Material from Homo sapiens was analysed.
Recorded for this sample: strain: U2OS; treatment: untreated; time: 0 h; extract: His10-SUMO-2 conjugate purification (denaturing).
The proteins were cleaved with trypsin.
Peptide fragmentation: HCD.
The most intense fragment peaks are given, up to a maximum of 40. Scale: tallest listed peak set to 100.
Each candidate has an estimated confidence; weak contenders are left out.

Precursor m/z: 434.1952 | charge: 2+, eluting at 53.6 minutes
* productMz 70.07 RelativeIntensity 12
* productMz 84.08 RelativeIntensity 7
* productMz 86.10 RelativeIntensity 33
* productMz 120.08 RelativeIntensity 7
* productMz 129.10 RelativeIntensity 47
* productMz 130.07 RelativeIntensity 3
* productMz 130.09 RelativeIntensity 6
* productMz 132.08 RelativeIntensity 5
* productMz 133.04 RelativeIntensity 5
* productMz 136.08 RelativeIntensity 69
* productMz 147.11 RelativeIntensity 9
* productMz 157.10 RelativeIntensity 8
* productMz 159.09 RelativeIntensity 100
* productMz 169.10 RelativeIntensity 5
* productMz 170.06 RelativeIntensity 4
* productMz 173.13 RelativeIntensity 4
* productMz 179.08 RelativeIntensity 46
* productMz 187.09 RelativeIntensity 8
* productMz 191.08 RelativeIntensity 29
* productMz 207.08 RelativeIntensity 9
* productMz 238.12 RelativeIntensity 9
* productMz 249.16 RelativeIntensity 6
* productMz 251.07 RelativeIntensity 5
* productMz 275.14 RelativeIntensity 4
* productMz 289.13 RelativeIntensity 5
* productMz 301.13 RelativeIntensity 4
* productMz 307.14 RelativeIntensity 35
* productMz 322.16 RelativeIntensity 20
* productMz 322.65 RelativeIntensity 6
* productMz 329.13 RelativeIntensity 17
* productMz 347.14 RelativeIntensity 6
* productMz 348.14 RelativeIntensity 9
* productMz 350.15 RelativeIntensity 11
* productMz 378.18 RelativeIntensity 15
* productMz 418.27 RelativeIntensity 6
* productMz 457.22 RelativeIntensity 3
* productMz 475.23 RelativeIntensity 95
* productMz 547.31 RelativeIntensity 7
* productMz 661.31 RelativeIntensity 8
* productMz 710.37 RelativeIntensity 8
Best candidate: (carb)-YWPAC(cam)K
Certainty: high
Mods: carbamylation on the N-terminus and carbamidomethylation on C5
Theoretical neutral mass: 866.3745 Da
Intensity explained: 73%
Cleavages seen: 5 of 5
Precursor neutral mass: 866.376 Da
Residues whose order the peaks leave open: none
Fragment matches: y1 at 147.11; y2 at 307.14; y3 at 378.18; y4 at 475.23; y4++ at 238.12; y5 at 661.31; b1 at 207.08; y1-H2O at 129.10; y1-NH3 at 130.09; y2-H2O at 289.13; y4-H2O at 457.22; y5-NH3++ at 322.65; a1 at 179.08; int(PA) at 169.10; int(PAC(cam)) at 329.13; P immonium at 70.07; K-NH3 immonium at 84.08; C(cam) immonium at 133.04; Y immonium at 136.08; W immonium at 159.09